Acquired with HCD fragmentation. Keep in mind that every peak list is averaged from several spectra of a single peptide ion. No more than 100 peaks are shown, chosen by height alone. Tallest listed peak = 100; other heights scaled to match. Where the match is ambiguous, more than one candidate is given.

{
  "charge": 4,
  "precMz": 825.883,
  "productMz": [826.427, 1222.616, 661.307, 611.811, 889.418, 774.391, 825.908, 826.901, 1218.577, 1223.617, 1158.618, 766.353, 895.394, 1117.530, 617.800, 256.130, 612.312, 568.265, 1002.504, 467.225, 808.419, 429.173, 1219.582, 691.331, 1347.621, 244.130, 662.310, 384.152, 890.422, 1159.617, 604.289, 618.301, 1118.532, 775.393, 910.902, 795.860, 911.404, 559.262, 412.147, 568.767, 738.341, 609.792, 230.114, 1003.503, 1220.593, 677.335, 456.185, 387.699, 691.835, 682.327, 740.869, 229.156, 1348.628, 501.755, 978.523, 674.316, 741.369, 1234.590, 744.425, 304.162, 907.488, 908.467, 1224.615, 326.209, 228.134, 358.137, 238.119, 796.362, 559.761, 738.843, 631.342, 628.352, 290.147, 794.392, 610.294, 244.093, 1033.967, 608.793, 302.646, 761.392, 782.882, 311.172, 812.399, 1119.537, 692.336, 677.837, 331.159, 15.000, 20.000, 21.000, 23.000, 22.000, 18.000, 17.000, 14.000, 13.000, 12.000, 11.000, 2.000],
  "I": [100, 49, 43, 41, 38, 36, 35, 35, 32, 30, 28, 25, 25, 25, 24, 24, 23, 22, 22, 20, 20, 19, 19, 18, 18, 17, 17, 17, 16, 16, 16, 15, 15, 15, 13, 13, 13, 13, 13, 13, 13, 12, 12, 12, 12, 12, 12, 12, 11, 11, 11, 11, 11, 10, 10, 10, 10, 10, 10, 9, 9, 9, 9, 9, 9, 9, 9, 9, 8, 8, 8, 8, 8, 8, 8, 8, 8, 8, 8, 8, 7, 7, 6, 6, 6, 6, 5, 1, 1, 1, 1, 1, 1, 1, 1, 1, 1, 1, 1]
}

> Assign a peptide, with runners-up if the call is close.
1. PGTMSPIQHGEVFVTEDGAETDLDLGHYER	99%

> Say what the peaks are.
  228.134 a3
  238.119 b3-H2O
  244.093 int. DGA
  256.130 b3
  302.646 y4^2
  304.162 y2
  331.159 y5^2
  387.699 y6^2
  467.225 y3
  501.755 y8^2
  568.265 b11^2
  568.767 b11^2 isotope
  604.289 y4
  608.793 b12-H2O^2
  609.792 y10^2
  610.294 y10^2 isotope
  617.800 b12^2
  618.301 b12^2 isotope
  661.307 y5
  662.310 y5 isotope
  674.316 y11^2
  682.327 b13-H2O^2
  691.331 b13^2
  691.835 b13^2 isotope
  692.336 b13^2 2nd isotope
  738.341 y13^2
  738.843 y13^2 isotope
  740.869 b14^2
  741.369 b14^2 isotope
  774.391 y6
  775.393 y6 isotope
  782.882 b15-NH3^2
  794.392 b8-H2O
  795.860 y14^2
  796.362 y14^2 isotope
  812.399 b8
  889.418 y7
  890.422 y7 isotope
  910.902 y16^2
  911.404 y16^2 isotope
  1002.504 y8
  1003.503 y8 isotope
  1033.967 y18^2
  1117.530 y9
  1118.532 y9 isotope
  1119.537 y9 2nd isotope
  1218.577 y10
  1219.582 y10 isotope
  1220.593 y10 2nd isotope
  1234.590 b12
  1347.621 y11
  1348.628 y11 isotope

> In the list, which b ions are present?
b3, b8, b11, b12, b13 and b14.